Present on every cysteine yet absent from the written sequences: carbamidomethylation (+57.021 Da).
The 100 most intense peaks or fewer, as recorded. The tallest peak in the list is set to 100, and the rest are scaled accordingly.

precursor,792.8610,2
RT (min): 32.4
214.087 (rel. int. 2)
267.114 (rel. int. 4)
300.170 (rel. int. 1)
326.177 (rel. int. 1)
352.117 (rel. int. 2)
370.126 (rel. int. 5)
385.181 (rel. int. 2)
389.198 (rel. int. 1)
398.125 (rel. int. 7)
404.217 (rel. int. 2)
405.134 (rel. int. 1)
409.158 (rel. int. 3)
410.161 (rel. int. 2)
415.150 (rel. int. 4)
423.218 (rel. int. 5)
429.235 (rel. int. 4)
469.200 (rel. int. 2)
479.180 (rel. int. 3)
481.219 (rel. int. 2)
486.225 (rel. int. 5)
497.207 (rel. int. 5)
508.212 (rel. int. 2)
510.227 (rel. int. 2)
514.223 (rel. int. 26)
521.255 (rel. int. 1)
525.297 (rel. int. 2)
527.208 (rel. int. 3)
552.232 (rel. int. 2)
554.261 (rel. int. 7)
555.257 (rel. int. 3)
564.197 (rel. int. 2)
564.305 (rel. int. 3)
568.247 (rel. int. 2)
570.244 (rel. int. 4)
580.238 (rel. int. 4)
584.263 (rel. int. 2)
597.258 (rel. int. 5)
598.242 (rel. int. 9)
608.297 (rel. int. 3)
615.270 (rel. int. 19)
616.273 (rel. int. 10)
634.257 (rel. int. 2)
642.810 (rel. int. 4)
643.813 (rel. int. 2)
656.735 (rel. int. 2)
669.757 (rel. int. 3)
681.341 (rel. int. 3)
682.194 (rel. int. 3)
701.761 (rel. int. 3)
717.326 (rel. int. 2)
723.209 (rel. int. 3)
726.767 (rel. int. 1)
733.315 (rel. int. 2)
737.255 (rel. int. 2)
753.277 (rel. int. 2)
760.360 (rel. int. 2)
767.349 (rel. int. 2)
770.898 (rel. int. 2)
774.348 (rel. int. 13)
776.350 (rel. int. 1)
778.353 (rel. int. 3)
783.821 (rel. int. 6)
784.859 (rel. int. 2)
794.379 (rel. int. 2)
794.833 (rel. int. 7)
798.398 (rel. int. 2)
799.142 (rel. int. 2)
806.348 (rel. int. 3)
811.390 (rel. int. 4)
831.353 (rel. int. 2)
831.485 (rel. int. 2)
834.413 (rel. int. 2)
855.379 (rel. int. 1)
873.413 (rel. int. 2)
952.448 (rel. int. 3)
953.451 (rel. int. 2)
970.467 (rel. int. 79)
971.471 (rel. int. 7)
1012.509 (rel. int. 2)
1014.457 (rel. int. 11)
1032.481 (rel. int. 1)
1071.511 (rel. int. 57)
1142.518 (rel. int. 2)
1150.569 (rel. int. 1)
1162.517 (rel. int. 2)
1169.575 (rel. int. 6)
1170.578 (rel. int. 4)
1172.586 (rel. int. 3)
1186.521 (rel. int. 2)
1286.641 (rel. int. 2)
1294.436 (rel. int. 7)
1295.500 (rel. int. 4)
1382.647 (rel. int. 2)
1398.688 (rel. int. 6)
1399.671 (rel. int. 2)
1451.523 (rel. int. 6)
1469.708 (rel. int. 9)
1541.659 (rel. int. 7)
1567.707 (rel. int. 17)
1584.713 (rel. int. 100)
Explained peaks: 423.22: y3; 554.26: y4; 717.33: y5; 774.35: y6; 873.41: y7; 970.47: y8; 1071.51: y9; 642.81: y11++; 1398.69: y13; 1469.71: y14; 415.15: b5; 514.22: b6; 615.27: b7; 811.39: b9; 1162.52: b12; 952.45: y8-H2O; 398.13: b5-NH3; 597.26: b7-H2O; 598.24: b7-NH3; 1014.46: b11-NH3; 486.23: a6; 616.27: b7 M+1; 953.45: y8-H2O M+1; 971.47: y8 M+1
ID: DAGGNVTPVGYMFEK
P(correct): 99%
Precursor mass error: -13.6 ppm; Intensity explained: 49%; Bonds covered: 11 of 14; Source protein: Uncharacterized protein (PDIGIT_LOCUS6719, A0A9W4UEZ0); Taxon: Periconia digitata; Observed mass: 1583.707 Da

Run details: Sampled organism(s): Periconia digitata. Recorded for this sample: strain: Y3 (CNCM I-4278); material: mycelium. The protein sample was treated with trypsin for digestion. Recorded on timsTOF Pro.